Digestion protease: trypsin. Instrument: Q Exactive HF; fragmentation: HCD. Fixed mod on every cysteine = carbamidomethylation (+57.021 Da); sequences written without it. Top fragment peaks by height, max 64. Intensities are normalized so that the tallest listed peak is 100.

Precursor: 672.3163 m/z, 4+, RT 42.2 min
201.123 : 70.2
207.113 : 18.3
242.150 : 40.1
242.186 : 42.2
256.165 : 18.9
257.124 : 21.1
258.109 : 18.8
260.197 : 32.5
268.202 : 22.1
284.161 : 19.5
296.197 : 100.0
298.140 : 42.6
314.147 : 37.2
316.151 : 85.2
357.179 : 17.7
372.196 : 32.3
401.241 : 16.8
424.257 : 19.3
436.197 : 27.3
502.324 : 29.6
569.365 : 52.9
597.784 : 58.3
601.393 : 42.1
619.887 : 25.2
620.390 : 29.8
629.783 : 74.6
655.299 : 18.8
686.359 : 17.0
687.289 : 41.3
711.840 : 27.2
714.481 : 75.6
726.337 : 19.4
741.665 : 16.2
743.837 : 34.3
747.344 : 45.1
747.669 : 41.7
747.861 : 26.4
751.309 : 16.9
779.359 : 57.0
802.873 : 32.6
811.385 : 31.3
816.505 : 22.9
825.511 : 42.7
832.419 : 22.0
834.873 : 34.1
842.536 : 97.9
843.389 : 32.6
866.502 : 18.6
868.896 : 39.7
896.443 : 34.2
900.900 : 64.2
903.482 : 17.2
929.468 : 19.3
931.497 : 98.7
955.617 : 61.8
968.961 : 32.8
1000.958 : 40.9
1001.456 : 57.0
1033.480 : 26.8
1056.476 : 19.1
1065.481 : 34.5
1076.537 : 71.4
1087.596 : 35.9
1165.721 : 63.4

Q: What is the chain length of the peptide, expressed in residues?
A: It has 23 residues.

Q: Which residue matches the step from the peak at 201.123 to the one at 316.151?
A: Gap: 115.028 | Match: aspartate (D) | Residue mass: 115.027

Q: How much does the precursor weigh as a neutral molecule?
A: Neutral mass = 4 × (m/z − 1.00728) = 2685.236 Da.

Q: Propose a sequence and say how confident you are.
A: {"LSDLQESLDQALDHVRDAEDM[Oxidation]NR": "99%"}

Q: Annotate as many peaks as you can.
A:
436.20,y3
751.31,y6
629.78,y10 2+
743.84,y12 2+
779.36,y13 2+
843.39,y14 2+
900.90,y15 2+
1000.96,y17 2+
1065.48,y18 2+
201.12,b2
316.15,b3
372.20,y3-CH4SO
597.78,y10-CH4SO 2+
711.84,y12-CH4SO 2+
811.39,y14-CH4SO 2+
834.87,y14-NH3 2+
868.90,y15-CH4SO 2+
968.96,y17-CH4SO 2+
1033.48,y18-CH4SO 2+
1056.48,y18-H2O 2+
298.14,b3-H2O
357.18,DLQ internal
1001.46,y17 2+ iso1

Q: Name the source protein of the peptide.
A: Laminin subunit alpha-4 (A0A4X1V4N3), residues 485 to 507; the same sequence is also encoded elsewhere (other genes: 24).

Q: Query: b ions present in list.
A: b2 and b3.

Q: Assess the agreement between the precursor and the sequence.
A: Theoretical m/z = 672.3148, thus error = +2.3 ppm.

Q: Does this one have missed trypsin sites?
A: 1, C-terminal to R16.